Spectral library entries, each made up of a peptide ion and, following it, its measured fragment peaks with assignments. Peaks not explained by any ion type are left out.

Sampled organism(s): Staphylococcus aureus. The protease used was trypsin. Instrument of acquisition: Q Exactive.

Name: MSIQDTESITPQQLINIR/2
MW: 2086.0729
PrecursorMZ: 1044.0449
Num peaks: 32
175.119 34 y(1)
219.080 25 b(2)
242.150 34 int(IQ)
244.092 27 int(QD)
314.153 62 b(3)-H2O
329.182 18 int(SIQ)
332.164 20 b(3)
357.175 25 int(IQD)
402.246 138 y(3)
444.210 29 int(SIQD)
460.222 30 b(4)
515.329 91 y(4)
575.247 40 b(5)
628.414 109 y(5)
658.284 26 b(6)-H2O
676.297 39 b(6)
747.921 20 y(13)-H2O²⁺
756.470 52 y(6)
787.327 37 b(7)-H2O
874.357 33 b(8)-H2O
964.549 27 y(8)-NH3
981.583 999 y(8)
987.442 46 b(9)-H2O
1065.608 23 y(9)-NH3
1082.630 803 y(9)
1088.497 27 b(10)-H2O
1106.499 52 b(10)
1195.714 178 y(10)
1282.744 397 y(11)
1411.786 124 y(12)
1512.843 104 y(13)
1627.854 170 y(14)
Probability correct: 0.99

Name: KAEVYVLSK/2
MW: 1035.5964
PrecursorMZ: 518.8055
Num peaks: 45
129.102 901 y(1)-H2O
130.086 147 y(1)-NH3
136.075 132 Imm-Y
147.112 262 y(1)
182.128 49 b(2)-H2O
183.112 107 b(2)-NH3
200.139 101 b(2)
201.086 68 int(AE)
216.133 156 y(2)-H2O
229.117 47 int(EV)
234.144 579 y(2)
263.138 133 int(VY)
300.155 147 int(AEV)
311.170 65 b(3)-H2O
329.181 86 b(3)
329.216 28 y(3)-H2O
347.228 412 y(3)
362.206 78 int(VYV)
374.169 55 int(EVY-H2O)
376.221 47 int(YVL)
392.180 134 int(EVY)
400.254 55 a(4)
411.223 78 b(4)-NH3
428.248 107 b(4)
446.296 182 y(4)
463.217 142 int(AEVY)
463.254 47 int(YVLS)
491.249 140 int(EVYV)
509.798 99 precursor-H2O²⁺
574.285 80 b(5)-NH3
591.311 167 b(5)
609.359 308 y(5)
662.383 98 a(6)
672.370 22 b(6)-H2O
673.352 112 b(6)-NH3
690.379 323 b(6)
708.427 260 y(6)
775.470 65 a(7)
786.440 37 b(7)-NH3
803.464 247 b(7)
819.460 81 y(7)-H2O
837.469 665 y(7)
872.485 27 b(8)-H2O
890.495 160 b(8)
908.506 999 y(8)
Probability correct: 0.99